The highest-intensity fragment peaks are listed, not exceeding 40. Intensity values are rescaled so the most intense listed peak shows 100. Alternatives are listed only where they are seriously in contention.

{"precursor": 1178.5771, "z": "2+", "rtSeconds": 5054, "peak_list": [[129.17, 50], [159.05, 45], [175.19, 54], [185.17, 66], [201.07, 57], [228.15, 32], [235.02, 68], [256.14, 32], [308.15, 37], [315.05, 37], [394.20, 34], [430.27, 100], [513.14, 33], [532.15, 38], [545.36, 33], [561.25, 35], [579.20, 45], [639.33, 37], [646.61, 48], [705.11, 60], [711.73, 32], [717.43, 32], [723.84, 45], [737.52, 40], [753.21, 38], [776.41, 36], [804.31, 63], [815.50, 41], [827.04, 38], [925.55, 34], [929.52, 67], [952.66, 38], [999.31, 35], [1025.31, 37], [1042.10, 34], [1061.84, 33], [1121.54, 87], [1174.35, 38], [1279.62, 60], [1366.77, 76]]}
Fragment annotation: 159.05 is imm(W), 175.19 is y1, 185.17 is b2, 228.15 is a3 or y2-H2O, 256.14 is b3, 430.27 is y4, 545.36 is y5, 579.20 is b6-NH3, 804.31 is b8, 929.52 is y17++, 1121.54 is y10, 1279.62 is y12, 1366.77 is y13
Proposed peptide: ALAENPHAWSSAPNFAFDLAAR
Match probability: 0.99
Close rivals: none
Elemental formula: C107H154N30O31
Calculated monoisotopic mass: 2355.1396 Da
Precursor neutral mass: 2355.140 Da
Residues whose order the peaks leave open: A1-L2, E4-N5, P6-A8, S11-A12, P13-F17, L19-A21

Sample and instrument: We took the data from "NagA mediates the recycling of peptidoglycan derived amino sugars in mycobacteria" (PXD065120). The analysed material came from Mycolicibacterium smegmatis. Sample conditions: material: whole cells; medium: Middlebrook 7H9; time: mid-exponential phase (OD600 0.8); genotype: nagA deletion mutant. Digest: trypsin. Instrument | Orbitrap Fusion. Fragment masses are of low resolution, good to about 0.5 m/z.